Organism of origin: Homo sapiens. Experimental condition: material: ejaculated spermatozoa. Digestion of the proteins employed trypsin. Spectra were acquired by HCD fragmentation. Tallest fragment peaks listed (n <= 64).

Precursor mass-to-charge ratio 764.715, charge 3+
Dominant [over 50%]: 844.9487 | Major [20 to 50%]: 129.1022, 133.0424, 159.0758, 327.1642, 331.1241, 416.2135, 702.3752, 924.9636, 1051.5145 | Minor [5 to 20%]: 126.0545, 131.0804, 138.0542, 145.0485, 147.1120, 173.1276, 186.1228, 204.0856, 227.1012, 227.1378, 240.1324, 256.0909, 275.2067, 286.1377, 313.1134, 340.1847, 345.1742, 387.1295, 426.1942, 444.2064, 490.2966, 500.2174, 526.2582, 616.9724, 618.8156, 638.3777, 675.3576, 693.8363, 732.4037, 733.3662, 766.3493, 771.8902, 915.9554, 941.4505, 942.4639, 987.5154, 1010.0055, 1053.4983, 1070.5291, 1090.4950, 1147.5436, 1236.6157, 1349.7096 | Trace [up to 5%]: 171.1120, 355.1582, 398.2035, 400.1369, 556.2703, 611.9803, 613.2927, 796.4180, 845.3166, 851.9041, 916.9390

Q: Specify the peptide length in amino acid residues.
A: Residue count: 21.

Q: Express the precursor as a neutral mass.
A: 2291.123 Da, from (m/z − 1.00728) × 3.

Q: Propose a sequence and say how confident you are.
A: ASN(+0.98)GLC(+57.02)PEILGKPHDPDSQKK
Confidence in the match: almost certain

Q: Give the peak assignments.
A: 129.1022 -> y1-H2O | 131.0804 -> a2 | 133.0424 -> C(cam) immonium | 147.1120 -> y1 | 159.0758 -> b2 | 171.1120 -> int GL | 186.1228 -> int GK | 227.1012 -> int PE | 256.0909 -> b3-H2O | 275.2067 -> y2 | 286.1377 -> int N(+0.98)GL | 313.1134 -> b4-H2O | 331.1241 -> b4 | 340.1847 -> int PEI | 387.1295 -> int C(+57.02)PE | 416.2135 -> a5 | 426.1942 -> b5-H2O | 444.2064 -> b5 | 490.2966 -> y4 | 500.2174 -> int LC(+57.02)PE | 526.2582 -> y9 2+ | 556.2703 -> int PDSQK | 618.8156 -> y11 2+ | 675.3576 -> y12 2+ | 702.3752 -> y6 | 796.4180 -> y14 2+ | 844.9487 -> y15 2+ | 915.9554 -> y16-H2O 2+ | 924.9636 -> y16 2+ | 1010.0055 -> y18 2+ | 1051.5145 -> y9 | 1236.6157 -> y11 | 1349.7096 -> y12

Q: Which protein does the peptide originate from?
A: Protein Flattop (CFAP126, Q5VTH2), residues 105 to 125.

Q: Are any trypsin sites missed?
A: Yes, 1; the enzyme did not cut after K20.

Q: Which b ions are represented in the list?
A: b2, b4 and b5.